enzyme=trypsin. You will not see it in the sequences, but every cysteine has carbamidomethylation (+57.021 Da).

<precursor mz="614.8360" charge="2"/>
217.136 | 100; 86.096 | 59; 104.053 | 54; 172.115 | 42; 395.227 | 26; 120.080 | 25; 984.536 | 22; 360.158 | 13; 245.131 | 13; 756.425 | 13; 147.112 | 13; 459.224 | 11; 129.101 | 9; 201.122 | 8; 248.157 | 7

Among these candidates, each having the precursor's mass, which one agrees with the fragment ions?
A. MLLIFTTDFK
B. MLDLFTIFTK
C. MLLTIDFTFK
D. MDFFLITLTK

The answer is MLDLFTIFTK, option B. Matched b and y ions by option: 3 for A, 7 for B, 4 for C and 2 for D.

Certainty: confident
Ions assigned: 217.136 -> a2 | 86.096 -> immonium L/I | 104.053 -> immonium M | 395.227 -> y3 | 120.080 -> immonium F | 984.536 -> y8 | 360.158 -> b3 | 245.131 -> b2 | 756.425 -> y6 | 147.112 -> y1 | 129.101 -> y1-18 | 248.157 -> y2